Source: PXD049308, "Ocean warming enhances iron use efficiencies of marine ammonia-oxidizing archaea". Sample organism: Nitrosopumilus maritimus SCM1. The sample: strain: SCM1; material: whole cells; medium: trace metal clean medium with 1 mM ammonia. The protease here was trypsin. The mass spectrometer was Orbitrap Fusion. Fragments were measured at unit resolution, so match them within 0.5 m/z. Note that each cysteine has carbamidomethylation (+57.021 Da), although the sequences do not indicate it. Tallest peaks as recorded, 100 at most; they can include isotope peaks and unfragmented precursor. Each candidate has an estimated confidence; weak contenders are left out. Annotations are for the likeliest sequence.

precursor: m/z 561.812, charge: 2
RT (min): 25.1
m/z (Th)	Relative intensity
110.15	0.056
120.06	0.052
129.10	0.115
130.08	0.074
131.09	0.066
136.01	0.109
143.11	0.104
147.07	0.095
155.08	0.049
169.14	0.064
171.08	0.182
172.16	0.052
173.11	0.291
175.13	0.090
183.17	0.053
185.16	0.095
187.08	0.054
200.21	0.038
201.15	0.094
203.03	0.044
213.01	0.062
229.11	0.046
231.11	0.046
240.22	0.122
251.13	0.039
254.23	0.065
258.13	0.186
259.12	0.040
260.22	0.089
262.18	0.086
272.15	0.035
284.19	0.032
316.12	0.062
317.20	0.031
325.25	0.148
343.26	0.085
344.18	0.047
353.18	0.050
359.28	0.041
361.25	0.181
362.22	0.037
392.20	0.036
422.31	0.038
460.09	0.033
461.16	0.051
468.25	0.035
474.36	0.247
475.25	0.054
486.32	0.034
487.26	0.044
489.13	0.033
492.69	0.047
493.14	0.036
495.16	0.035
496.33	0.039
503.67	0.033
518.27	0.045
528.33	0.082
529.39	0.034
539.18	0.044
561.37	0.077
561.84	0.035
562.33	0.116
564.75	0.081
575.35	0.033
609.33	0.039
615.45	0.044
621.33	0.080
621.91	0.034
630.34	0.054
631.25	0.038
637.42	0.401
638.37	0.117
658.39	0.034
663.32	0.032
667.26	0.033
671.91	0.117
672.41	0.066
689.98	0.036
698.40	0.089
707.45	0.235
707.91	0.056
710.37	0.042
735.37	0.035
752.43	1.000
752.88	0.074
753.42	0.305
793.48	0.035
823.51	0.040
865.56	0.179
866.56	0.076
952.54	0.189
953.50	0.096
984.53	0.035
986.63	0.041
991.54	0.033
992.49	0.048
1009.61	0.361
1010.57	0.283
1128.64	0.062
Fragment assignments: [(175.13, "y1 +R"), (262.18, "y2 +S"), (361.25, "y3 +V"), (474.36, "y4 +I"), (637.42, "y5 +Y"), (752.43, "y6 +D"), (865.56, "y7 +I"), (952.54, "y8 +S"), (1009.61, "y9 +G"), (171.08, "b2 +LG"), (258.13, "b3 +S"), (486.32, "b5 +ID"), (735.37, "y6-NH3"), (991.54, "y9-H2O"), (992.49, "y9-NH3"), (240.22, "b3-H2O"), (353.18, "b4-H2O"), (468.25, "b5-H2O"), (143.11, "a2"), (621.33, "a6"), (343.26, "a4 or y3-H2O"), (136.01, "imm. Y"), (362.22, "y3 13C"), (475.25, "y4 13C"), (638.37, "y5 13C"), (866.56, "y7 13C"), (953.50, "y8 13C"), (1010.57, "y9 13C")]
Candidate: LGSIDYIVSR 99%
Explained intensity: 50%
Cleavages seen: 9 of 9
Source protein: Roadblock/LAMTOR2 domain-containing protein (Nmar_1282, A9A1J9)
Location: 73-82
Species: Nitrosopumilus maritimus
Stretches of unproven order: none